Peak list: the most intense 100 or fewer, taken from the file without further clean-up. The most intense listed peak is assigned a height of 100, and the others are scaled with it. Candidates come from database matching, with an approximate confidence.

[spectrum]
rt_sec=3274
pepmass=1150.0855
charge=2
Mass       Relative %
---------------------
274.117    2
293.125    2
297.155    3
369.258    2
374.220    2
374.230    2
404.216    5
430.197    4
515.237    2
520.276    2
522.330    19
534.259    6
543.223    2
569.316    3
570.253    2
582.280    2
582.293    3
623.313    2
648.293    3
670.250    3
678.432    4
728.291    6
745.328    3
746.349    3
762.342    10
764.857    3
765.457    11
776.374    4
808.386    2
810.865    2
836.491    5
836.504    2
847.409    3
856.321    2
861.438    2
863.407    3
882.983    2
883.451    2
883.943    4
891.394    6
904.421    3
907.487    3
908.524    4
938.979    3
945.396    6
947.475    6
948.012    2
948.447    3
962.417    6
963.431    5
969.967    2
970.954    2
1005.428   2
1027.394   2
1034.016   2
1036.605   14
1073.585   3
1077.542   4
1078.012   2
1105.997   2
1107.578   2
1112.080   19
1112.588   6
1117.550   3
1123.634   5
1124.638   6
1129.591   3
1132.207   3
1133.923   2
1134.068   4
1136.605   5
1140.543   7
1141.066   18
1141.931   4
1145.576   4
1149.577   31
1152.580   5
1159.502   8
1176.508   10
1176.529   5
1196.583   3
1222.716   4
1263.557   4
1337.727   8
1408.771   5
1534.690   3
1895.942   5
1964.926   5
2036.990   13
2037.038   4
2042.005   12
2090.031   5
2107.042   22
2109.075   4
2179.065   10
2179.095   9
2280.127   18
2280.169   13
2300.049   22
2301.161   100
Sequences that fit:
  SGIFENNQ(deam)ADVSSLASGVYLVK: 0.95
PTMs: deamidation on Q8
Monoisotopic mass: 2298.1380 Da
Precursor error: +8.0 ppm
From protein: T9SS C-terminal target domain-containing protein (D1632_00665, A0A3M7LE75)
Protein positions: 1131-1152
Protein's organism: Chryseobacterium nematophagum
Measured neutral mass: 2298.156 Da
Order not fixed by the main ion series: S1-I3, F4-E5, S13-L14, G17-V18, Y19-K22
Fragment ions: 522.330 y4 | 534.259 b5 | 648.293 b6 | 678.432 y6 | 745.328 b7-NH3 | 762.342 b7 | 765.457 y7 | 836.491 y8 | 883.451 y17^2 | 891.394 b8 | 938.979 y18-H2O^2 | 945.396 b9-NH3 | 962.417 b9 | 1036.605 y10 | 1123.634 y11 | 1124.638 y11+i | 1141.066 precursor-H2O^2 | 1159.502 b11-NH3 | 1176.508 b11 | 1222.716 y12 | 1263.557 b12 | 1337.727 y13 | 1408.771 y14 | 1534.690 b15 | 2042.005 y19

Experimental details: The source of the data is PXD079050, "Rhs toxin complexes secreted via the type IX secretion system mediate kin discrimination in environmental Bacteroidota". Material from Chryseobacterium nematophagum was analysed. Experimental condition: material: culture supernatant (secreted proteins); genotype: wild type; time: overnight culture; extract: TCA precipitation. Proteolysis was carried out with trypsin. Instrument = timsTOF HT.